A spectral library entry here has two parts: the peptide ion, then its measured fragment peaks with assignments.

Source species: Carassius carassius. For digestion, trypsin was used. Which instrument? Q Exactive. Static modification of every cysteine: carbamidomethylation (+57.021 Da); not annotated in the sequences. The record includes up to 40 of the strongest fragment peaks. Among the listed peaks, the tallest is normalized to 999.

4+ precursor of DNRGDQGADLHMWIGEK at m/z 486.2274
153.102	79	?
159.092	135	W immonium
162.587	157	?
162.632	71	?
173.092	67	?
201.123	293	?
263.139	98	?
288.131	100	?
333.176	306	y3+
366.180	72	?
386.175	69	b3+
415.240	81	?
418.806	124	?
420.711	75	?
423.350	73	?
442.248	77	?
443.198	299	b4+
446.257	306	y4+
450.722	490	y7++
477.907	167	?
546.956	77	?
558.226	569	b5+
564.778	301	y9++
575.255	344	?
600.296	110	y10++
603.321	102	?
625.273	136	?
628.808	285	y11++
632.335	446	y5+
650.322	437	?
672.347	164	?
684.325	200	y12-NH3++
743.150	108	?
763.383	999	y6+
799.585	113	?
811.348	114	?
900.433	199	y7+
987.529	108	?
1013.525	590	y8+
1720.537	160	?
How sure: 99%

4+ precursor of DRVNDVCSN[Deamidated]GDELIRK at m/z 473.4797
169.133	23	?
175.119	21	?
187.108	32	?
187.144	296	?
220.075	57	?
255.109	49	b2-NH3+
267.108	54	?
272.136	51	b2+
301.141	53	?
303.214	58	y2+
382.136	21	?
401.286	24	?
416.299	56	y3+
418.823	25	?
485.247	159	b4+
504.507	46	?
507.764	22	y9-H2O++
528.289	64	?
529.189	65	?
529.380	91	y4+
587.169	43	?
600.273	999	b5+
600.370	25	?
654.321	79	?
658.422	117	y5+
666.250	46	?
699.346	118	b6+
701.450	30	?
734.241	28	?
773.449	52	y6+
777.292	29	?
827.528	51	?
830.472	243	y7+
942.366	52	?
945.503	341	y8+
1032.526	237	y9+
1066.521	29	?
1175.535	92	y10-NH3+
1192.560	178	y10+
1528.544	127	?
How sure: 98%